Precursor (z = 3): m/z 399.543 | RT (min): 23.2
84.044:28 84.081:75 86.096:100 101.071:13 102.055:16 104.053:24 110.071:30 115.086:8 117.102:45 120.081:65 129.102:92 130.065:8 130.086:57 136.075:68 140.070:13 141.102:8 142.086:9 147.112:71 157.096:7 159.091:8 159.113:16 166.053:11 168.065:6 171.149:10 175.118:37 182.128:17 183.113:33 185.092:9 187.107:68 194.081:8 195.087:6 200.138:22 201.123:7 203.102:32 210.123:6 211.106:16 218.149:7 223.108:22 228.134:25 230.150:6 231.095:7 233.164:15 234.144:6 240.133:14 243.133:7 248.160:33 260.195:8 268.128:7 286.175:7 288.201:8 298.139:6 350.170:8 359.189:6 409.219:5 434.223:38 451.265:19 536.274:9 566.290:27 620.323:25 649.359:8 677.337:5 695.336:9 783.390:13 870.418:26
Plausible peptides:
- VQVSYK(+58.01)GETK: 0.75
- another sequence or form: 0.25
Measured neutral mass: 1195.607 Da
Peak assignments: 147.112 is y1; 248.160 is y2; 434.223 is y4; 620.323 is y5; 783.390 is y6; 870.418 is y7; 228.134 is b2; 129.102 is y1-H2O; 130.086 is y1-NH3; 230.150 is y2-H2O; 359.189 is y3-H2O; 210.123 is b2-H2O; 211.106 is b2-NH3; 200.138 is a2; 350.170 is internal VSY; 84.044 is Imm-E-H2O; 84.081 is Imm-K-NH3; 101.071 is Imm-Q; 102.055 is Imm-E; 136.075 is Imm-Y

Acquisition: Species listed for the study: Caenorhabditis elegans and Homo sapiens. Proteolysis: trypsin. The fragmentation method was HCD, and the measurements were made on Q Exactive HF.